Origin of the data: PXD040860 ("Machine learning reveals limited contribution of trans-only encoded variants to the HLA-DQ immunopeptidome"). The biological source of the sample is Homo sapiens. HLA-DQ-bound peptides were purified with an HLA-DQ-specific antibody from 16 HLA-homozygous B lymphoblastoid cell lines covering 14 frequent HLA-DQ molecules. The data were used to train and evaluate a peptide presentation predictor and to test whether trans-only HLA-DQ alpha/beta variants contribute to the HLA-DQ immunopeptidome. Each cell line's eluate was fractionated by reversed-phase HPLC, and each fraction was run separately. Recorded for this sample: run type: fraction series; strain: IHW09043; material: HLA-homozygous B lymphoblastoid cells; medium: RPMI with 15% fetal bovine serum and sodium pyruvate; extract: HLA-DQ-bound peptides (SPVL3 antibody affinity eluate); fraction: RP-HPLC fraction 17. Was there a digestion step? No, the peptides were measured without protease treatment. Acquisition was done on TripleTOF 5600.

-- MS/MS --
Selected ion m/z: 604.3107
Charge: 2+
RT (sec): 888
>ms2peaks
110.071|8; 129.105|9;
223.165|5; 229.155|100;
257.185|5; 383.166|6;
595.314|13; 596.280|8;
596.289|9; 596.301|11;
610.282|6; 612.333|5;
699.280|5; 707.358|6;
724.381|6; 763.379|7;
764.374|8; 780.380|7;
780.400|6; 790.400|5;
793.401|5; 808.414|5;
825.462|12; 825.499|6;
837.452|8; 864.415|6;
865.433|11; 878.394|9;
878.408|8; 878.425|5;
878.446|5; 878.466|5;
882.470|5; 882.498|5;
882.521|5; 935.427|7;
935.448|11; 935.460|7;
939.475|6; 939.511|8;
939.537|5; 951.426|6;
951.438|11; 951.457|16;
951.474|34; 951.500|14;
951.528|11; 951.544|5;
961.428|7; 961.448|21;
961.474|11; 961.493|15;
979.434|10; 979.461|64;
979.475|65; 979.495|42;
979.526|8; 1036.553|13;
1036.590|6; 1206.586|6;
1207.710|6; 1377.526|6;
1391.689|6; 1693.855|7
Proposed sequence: GGGPGGGRPGAGTPL (99%)
Modifications: none; Chemical formula: C50H82N18O17; Explained intensity: 41%; Bonds covered: 7 of 14; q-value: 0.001; From protein: Tumor protein p63-regulated gene 1-like protein (TPRG1L, Q5T0D9); Location: 28-42; Species: Homo sapiens; Precursor neutral mass: 1206.607 Da; Residues the ladder does not order: G7-R8, P9-G12, P14-L15
Ion assignments:
* 229.16 = y2
* 612.33 = y7
* 825.46 = y9
* 882.47 = y10
* 939.51 = y11
* 1036.55 = y12
* 383.17 = b6
* 596.29 = b8
* 878.43 = b12
* 979.48 = b13
* 808.41 = y9-NH3
* 865.43 = y10-NH3
* 961.45 = b13-H2O
* 951.47 = a13
* 595.31 = prec-H2O++